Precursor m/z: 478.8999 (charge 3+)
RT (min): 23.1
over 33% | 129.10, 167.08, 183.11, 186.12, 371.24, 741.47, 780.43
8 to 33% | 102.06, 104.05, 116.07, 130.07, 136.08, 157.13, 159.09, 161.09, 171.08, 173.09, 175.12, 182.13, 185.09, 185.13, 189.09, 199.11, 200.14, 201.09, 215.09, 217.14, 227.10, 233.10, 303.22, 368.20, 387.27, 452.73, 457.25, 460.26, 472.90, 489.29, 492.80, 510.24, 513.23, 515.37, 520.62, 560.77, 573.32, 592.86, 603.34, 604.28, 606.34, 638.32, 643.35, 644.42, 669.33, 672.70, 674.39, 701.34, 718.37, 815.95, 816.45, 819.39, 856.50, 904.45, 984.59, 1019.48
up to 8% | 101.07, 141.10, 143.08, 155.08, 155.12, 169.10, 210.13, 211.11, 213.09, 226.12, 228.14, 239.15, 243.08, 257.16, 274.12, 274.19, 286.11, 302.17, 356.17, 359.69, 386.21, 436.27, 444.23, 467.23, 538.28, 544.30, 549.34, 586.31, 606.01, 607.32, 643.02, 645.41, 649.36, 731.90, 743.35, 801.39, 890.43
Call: QVSTDWDNWKR
Conf.: 99%
Molecular formula: C63H91N19O20; Protein match: DUF3243 domain-containing protein (SAMN02745219_01740, A0A1M6GHW1); Position in protein: 5-15; Order not shown by the fragments: Q1-V2
Interpreted peaks: y5 at 718.37; imm. W at 159.09; y7++ at 510.24; y6++ at 452.73; y1 at 175.12; y9++ at 604.28; prec-H2O+++ at 472.90; y4 at 603.34; a2 at 200.14; b5-H2O at 513.23; y6 at 904.45; y7 at 1019.48; y8++ at 560.77; y5-NH3 at 701.34; y3 at 489.29; y2 at 303.22; b2-H2O at 210.13; y4++ at 302.17; y4-NH3 at 586.31; b2-NH3 at 211.11; a1 at 101.07; y5++ at 359.69; b2 at 228.14

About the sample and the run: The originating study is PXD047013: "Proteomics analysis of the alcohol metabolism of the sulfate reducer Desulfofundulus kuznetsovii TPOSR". The sample originates from Desulfofundulus sp. TPOSR. Sample conditions: strain: TPOSR (DSM 110707); genome: GCF_011393055.1; material: cells; treatment: methanol (20 mM) as electron donor; time: mid-exponential phase. Peptides were produced with trypsin as the protease. These are HCD spectra acquired on Orbitrap Exploris 480.